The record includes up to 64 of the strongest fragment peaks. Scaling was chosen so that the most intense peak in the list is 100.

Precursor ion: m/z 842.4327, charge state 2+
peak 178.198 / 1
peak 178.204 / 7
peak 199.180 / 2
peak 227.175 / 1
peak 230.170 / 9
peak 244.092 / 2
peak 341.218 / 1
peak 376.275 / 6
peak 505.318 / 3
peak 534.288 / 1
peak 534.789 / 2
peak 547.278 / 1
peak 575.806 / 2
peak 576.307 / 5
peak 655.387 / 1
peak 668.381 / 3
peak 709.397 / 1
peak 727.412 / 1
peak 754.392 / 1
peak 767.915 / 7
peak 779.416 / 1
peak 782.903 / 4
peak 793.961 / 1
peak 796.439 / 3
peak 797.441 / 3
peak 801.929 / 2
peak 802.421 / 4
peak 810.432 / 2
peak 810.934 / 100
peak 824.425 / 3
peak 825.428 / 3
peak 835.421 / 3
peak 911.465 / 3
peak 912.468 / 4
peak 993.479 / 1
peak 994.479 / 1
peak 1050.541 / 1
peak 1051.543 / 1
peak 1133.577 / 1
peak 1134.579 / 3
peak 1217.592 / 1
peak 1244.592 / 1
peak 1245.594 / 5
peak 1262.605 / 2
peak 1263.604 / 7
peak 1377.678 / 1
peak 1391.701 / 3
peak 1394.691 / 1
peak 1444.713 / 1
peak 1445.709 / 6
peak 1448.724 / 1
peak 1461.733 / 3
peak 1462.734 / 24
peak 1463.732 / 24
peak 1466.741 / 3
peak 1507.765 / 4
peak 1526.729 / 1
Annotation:
| m/z | ion |
|---|---|
| 376.275 | y1 +K(tmt) |
| 505.318 | y2 +E |
| 668.381 | y3 +Y |
| 796.439 | y4 +Q |
| 911.465 | y5 +D |
| 534.288 | y6^2+ +R |
| 227.175 | b2 +IL |
| 341.218 | b3 +N |
| 779.416 | y4-17 |
| 1050.541 | y6-17 |
| 709.397 | b6-64 |
| 824.425 | b7-64 |
| 1244.592 | b10-64 |
| 199.180 | a2 |
| 810.432 | precursor-64^2+ |
| 230.170 | tag ion |
| 825.428 | b7-64 M+1 |
| 1051.543 | y6-17 M+1 |
Putative peptide: ILNEM(ox)RDQYEK(tmt) (confidence 90%)
Elemental formula: C69[13C]4H119N18[15N]O24S
Calculated monoisotopic mass: 1682.8501 Da
Precursor mass error: +0.5 ppm
Cleavages seen: 8 of 10
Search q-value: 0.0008
Precursor neutral mass: 1682.851 Da
Residues the ladder does not order: E4-M5

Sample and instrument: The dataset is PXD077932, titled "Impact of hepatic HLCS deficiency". Sample from Mus musculus. Recorded for this sample: run type: fraction series; material: liver; genotype: Hlcs floxed; time: 24 h fasted; tmt mix: eGFP-injected control and iCre-injected Hlcs liver knockout; fraction: 24. For digestion, trypsin was used. MS instrument: Orbitrap Fusion Lumos | fragmentation: HCD.